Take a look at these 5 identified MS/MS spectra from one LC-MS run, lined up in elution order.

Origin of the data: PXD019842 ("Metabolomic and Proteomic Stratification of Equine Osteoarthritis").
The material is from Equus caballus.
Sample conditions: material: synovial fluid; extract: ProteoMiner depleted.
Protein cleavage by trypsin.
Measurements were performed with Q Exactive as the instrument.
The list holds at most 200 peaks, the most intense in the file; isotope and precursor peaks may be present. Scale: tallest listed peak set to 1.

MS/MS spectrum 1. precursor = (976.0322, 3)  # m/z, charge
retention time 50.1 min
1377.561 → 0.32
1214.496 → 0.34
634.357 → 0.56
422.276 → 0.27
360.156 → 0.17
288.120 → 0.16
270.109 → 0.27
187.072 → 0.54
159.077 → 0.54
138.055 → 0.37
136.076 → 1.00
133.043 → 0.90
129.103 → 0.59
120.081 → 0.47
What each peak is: 422.28 = y3, 634.36 = y5, 1214.50 = y9, 1377.56 = y10, 187.07 = b2, 288.12 = b3, 129.10 = y1-H2O, 270.11 = b3-H2O, 159.08 = a2, 360.16 = internal-PDF, 120.08 = imm. F, 133.04 = imm. C(cam), 136.08 = imm. Y
Proposed peptide: DATC(+57.02)NC(+57.02)DFNC(+57.02)QYYMEC(+57.02)C(+57.02)PDFKK (0.90)
Modifications: carbamidomethylation on C4, carbamidomethylation on C6, carbamidomethylation on C10, carbamidomethylation on C16 and carbamidomethylation on C17

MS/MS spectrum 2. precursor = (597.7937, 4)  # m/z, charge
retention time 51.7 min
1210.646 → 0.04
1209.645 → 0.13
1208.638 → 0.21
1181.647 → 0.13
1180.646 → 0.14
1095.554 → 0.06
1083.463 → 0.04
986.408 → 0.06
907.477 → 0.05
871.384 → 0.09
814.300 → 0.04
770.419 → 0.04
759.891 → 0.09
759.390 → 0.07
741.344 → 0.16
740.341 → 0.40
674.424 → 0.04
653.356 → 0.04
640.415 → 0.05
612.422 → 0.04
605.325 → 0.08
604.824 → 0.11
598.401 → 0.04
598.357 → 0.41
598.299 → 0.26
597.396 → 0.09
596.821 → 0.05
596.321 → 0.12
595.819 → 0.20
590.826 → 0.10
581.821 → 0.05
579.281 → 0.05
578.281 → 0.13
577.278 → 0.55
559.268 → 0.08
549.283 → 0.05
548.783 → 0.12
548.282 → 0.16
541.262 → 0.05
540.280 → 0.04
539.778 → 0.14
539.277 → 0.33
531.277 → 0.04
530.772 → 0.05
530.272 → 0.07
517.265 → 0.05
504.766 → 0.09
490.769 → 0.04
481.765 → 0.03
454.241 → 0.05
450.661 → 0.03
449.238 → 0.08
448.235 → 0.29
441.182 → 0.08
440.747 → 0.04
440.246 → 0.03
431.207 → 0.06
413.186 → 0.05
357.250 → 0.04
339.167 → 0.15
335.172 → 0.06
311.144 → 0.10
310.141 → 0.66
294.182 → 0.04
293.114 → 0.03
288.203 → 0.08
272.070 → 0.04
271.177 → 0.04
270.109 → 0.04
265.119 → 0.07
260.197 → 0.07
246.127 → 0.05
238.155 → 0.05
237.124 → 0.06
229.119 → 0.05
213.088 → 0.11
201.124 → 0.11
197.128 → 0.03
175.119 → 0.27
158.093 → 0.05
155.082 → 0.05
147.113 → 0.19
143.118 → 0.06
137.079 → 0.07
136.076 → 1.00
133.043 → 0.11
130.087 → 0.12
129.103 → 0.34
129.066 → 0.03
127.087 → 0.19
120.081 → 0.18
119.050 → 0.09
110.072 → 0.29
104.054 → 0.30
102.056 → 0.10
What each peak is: 175.12 = y1, 288.20 = y2, 448.24 = y3, 577.28 = y4, 740.34 = y5, 871.38 = y6, 986.41 = y7, 1083.46 = y8, 229.12 = b2, 770.42 = b7, 907.48 = b8, 454.24 = b8 2+, 504.77 = b9 2+, 1095.55 = b10, 548.28 = b10 2+, 1208.64 = b11, 604.82 = b11 2+, 653.36 = b12 2+, 759.39 = b14 2+, 158.09 = y1-NH3, 271.18 = y2-NH3, 431.21 = y3-NH3, 559.27 = y4-H2O, 539.28 = b10-H2O 2+, 595.82 = b11-H2O 2+, 201.12 = a2, 1180.65 = a11, 213.09 = internal-PD, 265.12 = internal-YE-CO, 293.11 = internal-YE, 310.14 = internal-PPD, 441.18 = internal-PPDM, 102.06 = imm. E, 104.05 = imm. M, 110.07 = imm. H, 133.04 = imm. C(cam), 136.08 = imm. Y, 137.08 = imm. Y M+1, 311.14 = internal-PPD M+1, 449.24 = y3 M+1, 539.78 = b10-H2O 2+ M+1, 540.28 = b10-H2O 2+ M+2, 548.78 = b10 2+ M+1, 549.28 = b10 2+ M+2, 578.28 = y4 M+1, 579.28 = y4 M+2, 596.32 = b11-H2O 2+ M+1, 596.82 = b11-H2O 2+ M+2, 605.33 = b11 2+ M+1, 741.34 = y5 M+1, 759.89 = b14 2+ M+1, 1181.65 = a11 M+1, 1209.65 = b11 M+1, 1210.65 = b11 M+2
Proposed peptide: LDGNRLTHTSLPPDMYEC(+57.02)LR (0.99)
Modifications: carbamidomethylation on C18

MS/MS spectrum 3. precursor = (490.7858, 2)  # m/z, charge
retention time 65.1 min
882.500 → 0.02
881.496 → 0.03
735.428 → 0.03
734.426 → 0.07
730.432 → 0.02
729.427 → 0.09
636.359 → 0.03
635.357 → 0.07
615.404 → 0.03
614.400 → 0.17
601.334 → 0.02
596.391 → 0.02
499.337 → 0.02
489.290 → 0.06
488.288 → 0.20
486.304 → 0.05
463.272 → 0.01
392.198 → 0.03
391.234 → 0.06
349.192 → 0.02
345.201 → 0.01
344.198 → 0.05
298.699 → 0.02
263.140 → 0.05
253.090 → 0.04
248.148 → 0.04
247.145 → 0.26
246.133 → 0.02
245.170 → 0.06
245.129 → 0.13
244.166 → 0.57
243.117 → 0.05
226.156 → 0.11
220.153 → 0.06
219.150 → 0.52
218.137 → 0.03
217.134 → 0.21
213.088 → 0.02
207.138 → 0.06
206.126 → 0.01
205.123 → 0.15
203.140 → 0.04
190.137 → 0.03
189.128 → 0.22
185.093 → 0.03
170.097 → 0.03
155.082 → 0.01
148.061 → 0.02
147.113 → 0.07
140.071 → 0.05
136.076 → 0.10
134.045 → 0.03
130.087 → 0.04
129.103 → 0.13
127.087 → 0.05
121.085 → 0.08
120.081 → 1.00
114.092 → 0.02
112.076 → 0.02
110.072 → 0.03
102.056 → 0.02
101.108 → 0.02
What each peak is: 147.11 = y1, 244.17 = y2, 391.23 = y3, 488.29 = y4, 635.36 = y5, 734.43 = y6, 881.50 = y7, 247.15 = b2, 129.10 = y1-H2O, 130.09 = y1-NH3, 226.16 = y2-H2O, 219.15 = a2, 217.13 = internal-FP-CO, 245.13 = internal-FP, 344.20 = internal-VFP, 392.20 = internal-FPF, 101.11 = imm. K, 120.08 = imm. F, 121.09 = imm. F M+1, 218.14 = internal-FP-CO M+1, 220.15 = a2 M+1, 245.17 = y2 M+1, 246.13 = internal-FP M+1, 248.15 = b2 M+1, 345.20 = internal-VFP M+1, 489.29 = y4 M+1, 636.36 = y5 M+1, 735.43 = y6 M+1, 882.50 = y7 M+1
Proposed peptide: VFVFPFPK (0.99)
Modifications: none

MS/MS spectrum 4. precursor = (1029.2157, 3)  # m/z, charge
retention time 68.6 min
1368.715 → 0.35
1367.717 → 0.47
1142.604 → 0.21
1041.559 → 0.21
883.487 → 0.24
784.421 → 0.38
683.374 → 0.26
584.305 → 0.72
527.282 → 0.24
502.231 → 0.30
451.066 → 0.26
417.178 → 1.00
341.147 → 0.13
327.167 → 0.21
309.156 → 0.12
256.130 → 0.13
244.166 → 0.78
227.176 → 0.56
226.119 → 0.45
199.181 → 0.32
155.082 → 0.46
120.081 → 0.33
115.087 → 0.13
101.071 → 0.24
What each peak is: 244.17 = y2, 527.28 = y5, 584.31 = y6, 683.37 = y7, 784.42 = y8, 883.49 = y9, 1041.56 = y11, 1142.60 = y12, 1367.72 = y14, 227.18 = b2, 199.18 = a2, 155.08 = internal-PG, 226.12 = internal-PQ, 256.13 = internal-PGT, 309.16 = internal-PQT-H2O, 327.17 = internal-PQT, 341.15 = internal-DPQ, 417.18 = internal-PGFD, 101.07 = imm. Q, 120.08 = imm. F, 1368.72 = y14 M+1
Proposed peptide: LLLPGTYTVTATAPGFDPQTASVTVGPGEPK (0.90)
Modifications: none

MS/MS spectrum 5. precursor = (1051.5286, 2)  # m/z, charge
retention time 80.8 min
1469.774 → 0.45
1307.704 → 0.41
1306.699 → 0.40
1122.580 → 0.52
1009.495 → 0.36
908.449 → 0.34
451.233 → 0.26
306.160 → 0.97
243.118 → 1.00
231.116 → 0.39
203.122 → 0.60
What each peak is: 306.16 = y2, 908.45 = y8, 1009.50 = y9, 1122.58 = y10, 1306.70 = y12, 1469.77 = y13, 231.12 = b2, 203.12 = a2, 1307.70 = y12 M+1
Proposed peptide: MVETTAYALLTSLSLSDMR (0.90)
Modifications: none